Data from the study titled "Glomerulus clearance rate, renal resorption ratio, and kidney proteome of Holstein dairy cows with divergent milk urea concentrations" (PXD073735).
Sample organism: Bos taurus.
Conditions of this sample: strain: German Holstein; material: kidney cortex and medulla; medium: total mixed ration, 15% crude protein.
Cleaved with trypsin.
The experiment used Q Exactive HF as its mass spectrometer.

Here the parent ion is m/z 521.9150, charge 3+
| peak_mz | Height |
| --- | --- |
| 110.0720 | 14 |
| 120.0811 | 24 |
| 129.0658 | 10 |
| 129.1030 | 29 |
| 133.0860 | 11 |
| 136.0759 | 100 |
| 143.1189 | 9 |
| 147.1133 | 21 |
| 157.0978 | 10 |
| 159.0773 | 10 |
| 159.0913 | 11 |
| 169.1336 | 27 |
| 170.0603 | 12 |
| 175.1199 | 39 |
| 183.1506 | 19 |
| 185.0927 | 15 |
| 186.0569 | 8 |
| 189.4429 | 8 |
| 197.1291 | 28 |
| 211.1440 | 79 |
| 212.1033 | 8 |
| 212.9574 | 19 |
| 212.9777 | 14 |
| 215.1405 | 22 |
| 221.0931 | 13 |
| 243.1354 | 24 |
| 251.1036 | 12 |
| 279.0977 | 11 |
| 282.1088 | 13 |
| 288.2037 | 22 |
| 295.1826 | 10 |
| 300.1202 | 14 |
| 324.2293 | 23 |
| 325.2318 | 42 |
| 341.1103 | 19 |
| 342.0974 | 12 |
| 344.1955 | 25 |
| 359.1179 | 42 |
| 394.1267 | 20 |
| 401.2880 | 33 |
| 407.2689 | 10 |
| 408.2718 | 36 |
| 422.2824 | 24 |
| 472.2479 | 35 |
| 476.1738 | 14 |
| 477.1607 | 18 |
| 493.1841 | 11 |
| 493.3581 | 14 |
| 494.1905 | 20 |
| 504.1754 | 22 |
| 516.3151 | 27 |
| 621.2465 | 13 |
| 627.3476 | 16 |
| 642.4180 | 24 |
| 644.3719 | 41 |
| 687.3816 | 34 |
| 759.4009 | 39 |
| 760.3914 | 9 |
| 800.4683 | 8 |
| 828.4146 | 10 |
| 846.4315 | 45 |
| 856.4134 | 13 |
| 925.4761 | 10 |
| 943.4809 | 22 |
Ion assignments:
y1: 175.1199
y2: 288.2037
y3: 401.2880
y4: 516.3151
y5: 644.3719
y6: 759.4009
y7: 846.4315
y8: 943.4809
y8(2+): 472.2479
b3: 359.1179
b5: 621.2465
y5-17: 627.3476
y7-18: 828.4146
y8-18: 925.4761
b3-18: 341.1103
b3-17: 342.0974
b4-18: 504.1754
int(PSD-18): 282.1088
int(PSD): 300.1202
int(DDY): 394.1267
immonium Y: 136.0759
Match: QDDYVPSDQDLLR
Assignment confidence: high
Modifications: none; Mass error: +1.2 ppm; Explained intensity: 42%; Cleavages seen: 9 of 12; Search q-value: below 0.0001; Organism: Bos taurus; Measured neutral mass: 1562.723 Da; Order not shown by the fragments: Q1-D3, Y4-V5